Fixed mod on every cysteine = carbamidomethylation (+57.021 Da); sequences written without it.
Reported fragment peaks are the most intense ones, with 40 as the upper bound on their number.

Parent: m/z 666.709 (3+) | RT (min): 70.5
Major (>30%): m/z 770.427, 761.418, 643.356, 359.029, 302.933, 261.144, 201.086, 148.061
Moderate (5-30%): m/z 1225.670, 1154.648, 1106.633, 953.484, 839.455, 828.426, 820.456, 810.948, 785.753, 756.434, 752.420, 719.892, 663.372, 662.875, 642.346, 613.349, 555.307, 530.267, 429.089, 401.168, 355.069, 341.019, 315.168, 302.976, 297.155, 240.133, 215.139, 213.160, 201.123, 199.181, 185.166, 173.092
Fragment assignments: [(148.061, "y1+"), (261.144, "y2+"), (201.086, "b2+"), (401.168, "b4+"), (642.346, "b6+"), (770.427, "b7+"), (1154.648, "b11+"), (1225.670, "b12+"), (613.349, "b12++"), (662.875, "b13++"), (719.892, "b15++"), (752.420, "b7-H2O+"), (761.418, "b16-H2O++"), (810.948, "b17-H2O++"), (173.092, "a2+"), (185.166, "int VL-CO"), (201.123, "int TV"), (213.160, "int VL"), (315.168, "int VGGT"), (663.372, "b13++ 13C")]
Likeliest peptide: AEAEKIKAALEAVGGTVVLE (prob. 99%)
Calculated monoisotopic mass: 1997.1045 Da | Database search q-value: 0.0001 | From protein: Large ribosomal subunit protein bL12m (MRPL12, P52815) | Position in protein: 179-198 | Organism: Homo sapiens | Observed mass: 1997.105 Da

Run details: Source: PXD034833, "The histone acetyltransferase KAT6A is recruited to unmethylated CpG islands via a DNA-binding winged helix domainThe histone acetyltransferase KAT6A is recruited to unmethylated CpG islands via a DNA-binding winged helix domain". Sampled organism(s): Homo sapiens. Sample conditions: strain: HEK293; material: cells; extract: FLAG immunoprecipitation. Protease used: trypsin. Acquisition: HCD on Q Exactive HF.